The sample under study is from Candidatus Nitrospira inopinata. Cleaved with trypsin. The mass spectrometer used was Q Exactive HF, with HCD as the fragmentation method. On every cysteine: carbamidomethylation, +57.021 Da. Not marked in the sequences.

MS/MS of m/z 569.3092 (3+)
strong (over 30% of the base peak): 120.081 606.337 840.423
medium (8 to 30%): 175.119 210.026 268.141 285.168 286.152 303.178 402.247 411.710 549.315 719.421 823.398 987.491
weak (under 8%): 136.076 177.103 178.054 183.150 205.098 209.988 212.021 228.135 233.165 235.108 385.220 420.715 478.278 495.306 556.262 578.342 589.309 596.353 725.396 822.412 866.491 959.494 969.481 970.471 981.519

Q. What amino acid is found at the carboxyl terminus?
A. R (arginine).

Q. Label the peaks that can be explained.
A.
- y5, 606.337
- b7, 840.423
- F immonium, 120.081
- y6, 719.421
- b8, 987.491
- y1, 175.119
- y4, 549.315
- y3, 402.247
- b2-NH3, 268.141
- y2-NH3, 286.152
- b7-H2O(2+), 411.710
- b2, 285.168
- y2, 303.178
- b7-NH3, 823.398
- b7(2+), 420.715
- b7-H2O, 822.412
- y7, 866.491
- b4, 495.306
- b6, 725.396
- b8-NH3, 970.471
- int(PLTED), 556.262
- b5-H2O, 578.342
- b5, 596.353
- int(GF), 205.098
- int(GF-CO), 177.103
- a8, 959.494
- y8, 981.519
- int(VQ), 228.135
- y3-NH3, 385.220
- y5-NH3, 589.309
- b4-NH3, 478.278
- b8-H2O, 969.481

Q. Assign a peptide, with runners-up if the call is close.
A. QRPLTEDFLGFVQR (0.99)

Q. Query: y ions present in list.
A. y1, y2, y3, y4, y5, y6, y7 and y8.

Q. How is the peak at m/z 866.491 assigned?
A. At m/z 866.491: y7, corresponding to the last 7 residues (FLGFVQR), charge 1+.

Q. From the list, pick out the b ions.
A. b2, b4, b5, b6, b7 and b8.